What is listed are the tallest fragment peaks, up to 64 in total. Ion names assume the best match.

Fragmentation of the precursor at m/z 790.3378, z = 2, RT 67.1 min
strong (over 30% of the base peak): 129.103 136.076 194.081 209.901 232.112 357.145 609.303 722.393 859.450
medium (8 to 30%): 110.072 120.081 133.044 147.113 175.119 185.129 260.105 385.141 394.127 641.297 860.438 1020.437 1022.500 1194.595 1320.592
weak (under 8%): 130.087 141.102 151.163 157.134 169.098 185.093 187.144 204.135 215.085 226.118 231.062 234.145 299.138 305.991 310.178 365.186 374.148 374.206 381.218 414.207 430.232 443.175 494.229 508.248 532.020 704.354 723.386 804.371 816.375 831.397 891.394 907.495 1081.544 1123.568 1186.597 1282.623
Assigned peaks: imm(F) 120.081 | y(1)-H2O+ 129.103 | y(1)-NH3+ 130.087 | a(1)+ 133.044 | imm(Y) 136.076 | y(1)+ 147.113 | a(2)+ 232.112 | y(2)+ 234.145 | b(2)+ 260.105 | y(3)+ 365.186 | b(3)+ 374.148 | b(4)-H2O+ 443.175 | y(4)+ 494.229 | y(5)+ 641.297 | y(6)+ 804.371 | y(7)+ 891.394 | y(8)+ 1020.437 | y(11)+ 1320.592
Plausible peptides:
  C[Carbamidomethyl]VNSVESYFEMSK, 0.90
Mods: carbamidomethylation on C1
Molecular formula: C67H102N16O24S2
Monoisotopic mass: 1578.6694 Da
Intensity explained: 38%
Bonds covered: 10 of 12
Source protein: Glycogen biosynthesis protein (glgD, Q18A80)
Location: 246-258
Neutral mass: 1578.661 Da
Residues the ladder does not order: C1-V2, S4-V5

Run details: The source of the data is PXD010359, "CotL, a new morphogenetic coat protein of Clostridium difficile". The sample analysed here came from Clostridioides difficile 630. Enzymatic digestion was performed using trypsin. Spectra from Q Exactive HF, fragmentation method HCD.